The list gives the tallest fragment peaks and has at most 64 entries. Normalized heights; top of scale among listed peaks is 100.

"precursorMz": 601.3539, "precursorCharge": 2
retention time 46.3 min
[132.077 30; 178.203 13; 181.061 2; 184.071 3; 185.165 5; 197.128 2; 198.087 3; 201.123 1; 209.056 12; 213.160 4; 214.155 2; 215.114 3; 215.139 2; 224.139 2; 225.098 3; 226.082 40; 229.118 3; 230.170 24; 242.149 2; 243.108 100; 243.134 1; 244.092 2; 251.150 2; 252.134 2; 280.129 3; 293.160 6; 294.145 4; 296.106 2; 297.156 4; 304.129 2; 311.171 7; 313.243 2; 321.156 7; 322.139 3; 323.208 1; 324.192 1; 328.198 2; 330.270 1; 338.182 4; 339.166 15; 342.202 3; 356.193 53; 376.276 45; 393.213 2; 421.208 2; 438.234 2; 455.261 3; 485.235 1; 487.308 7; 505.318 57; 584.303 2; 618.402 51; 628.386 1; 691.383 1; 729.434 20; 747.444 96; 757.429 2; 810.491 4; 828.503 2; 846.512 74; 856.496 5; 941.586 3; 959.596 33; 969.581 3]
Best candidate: NQLVEIEK[TMT6plex]
Confidence: 99%
PTMs: a TMT 6/10/11-plex tag on K8; Chemical formula: C50[13C]4H93N12[15N]O17; Bond coverage: 6 of 7; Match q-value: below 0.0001; Protein: Haptoglobin (Hp, Q61646); Protein positions: 169-176; Neutral mass: 1200.693 Da; Residues the ladder does not order: N1-Q2
What each peak is: 185.165 (internal LV-CO), 201.123 (internal VE-CO), 213.160 (internal LV), 214.155 (internal QL-CO), 215.114 (a2+), 215.139 (internal EI-CO), 225.098 (b2-H2O+), 226.082 (b2-NH3+), 229.118 (internal VE), 230.170 (tag ion), 242.149 (internal QL), 243.108 (b2+), 243.134 (internal EI), 324.192 (internal LVE-H2O), 328.198 (a3+), 338.182 (b3-H2O+), 339.166 (b3-NH3+), 342.202 (internal LVE), 356.193 (b3+), 376.276 (y1+), 438.234 (b4-NH3+), 455.261 (b4+), 487.308 (y2-H2O+), 505.318 (y2+), 584.303 (b5+), 618.402 (y3+), 729.434 (y4-H2O+), 747.444 (y4+), 828.503 (y5-H2O+), 846.512 (y5+), 941.586 (y6-H2O+), 959.596 (y6+)

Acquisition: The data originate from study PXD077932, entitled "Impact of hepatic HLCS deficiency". This one is from Mus musculus. Sample details: run type: fraction series; material: liver; genotype: Hlcs floxed; time: 24 h fasted; tmt mix: eGFP-injected control and iCre-injected Hlcs liver knockout; fraction: 24. enzyme=trypsin. MS/MS on Orbitrap Fusion Lumos, fragmentation by HCD.